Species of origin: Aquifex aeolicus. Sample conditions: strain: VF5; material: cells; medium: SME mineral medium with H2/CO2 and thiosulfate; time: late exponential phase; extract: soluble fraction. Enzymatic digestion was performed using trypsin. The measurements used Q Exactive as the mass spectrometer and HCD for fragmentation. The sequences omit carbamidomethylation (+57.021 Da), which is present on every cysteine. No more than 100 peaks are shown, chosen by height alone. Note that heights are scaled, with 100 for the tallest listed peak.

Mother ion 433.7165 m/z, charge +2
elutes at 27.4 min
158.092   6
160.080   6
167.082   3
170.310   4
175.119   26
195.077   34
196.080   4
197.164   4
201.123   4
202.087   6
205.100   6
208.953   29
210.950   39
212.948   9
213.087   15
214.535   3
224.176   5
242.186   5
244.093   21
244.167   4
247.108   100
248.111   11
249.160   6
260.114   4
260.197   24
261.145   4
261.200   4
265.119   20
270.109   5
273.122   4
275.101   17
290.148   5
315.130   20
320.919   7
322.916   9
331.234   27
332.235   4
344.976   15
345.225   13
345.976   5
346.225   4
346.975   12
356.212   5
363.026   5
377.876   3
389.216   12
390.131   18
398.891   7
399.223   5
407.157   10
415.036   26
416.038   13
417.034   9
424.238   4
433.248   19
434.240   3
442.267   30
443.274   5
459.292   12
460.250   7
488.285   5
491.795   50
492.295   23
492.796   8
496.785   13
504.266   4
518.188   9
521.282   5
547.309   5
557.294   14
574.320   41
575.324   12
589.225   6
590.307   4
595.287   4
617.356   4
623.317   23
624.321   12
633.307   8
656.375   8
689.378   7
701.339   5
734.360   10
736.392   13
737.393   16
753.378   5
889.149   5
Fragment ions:
| m/z | ion |
|---|---|
| 260.197 | y2 |
| 331.234 | y3 |
| 459.292 | y4 |
| 574.320 | y5 |
| 242.186 | y2-H2O |
| 442.267 | y4-NH3 |
| 557.294 | y5-NH3 |
| 275.101 | b2-H2O |
| 390.131 | b3-H2O |
| 518.188 | b4-H2O |
| 589.225 | b5-H2O |
| 265.119 | a2 |
| 315.130 | internal DQA |
| 407.157 | internal YDQ |
| 261.200 | y2 isotope |
| 332.235 | y3 isotope |
| 443.274 | y4-NH3 isotope |
| 575.324 | y5 isotope |
Best hit: EYDQALK
P(correct): 99%
Competing matches: none
Formula: C38H59N9O14; Mass error: +0.3 ppm; Matched intensity: 26%; Cleavages seen: 4 of 6; From protein: Uncharacterized protein (aq_809, O66992); Species: Aquifex aeolicus; Order taken from the database: E1-Y2, L6-K7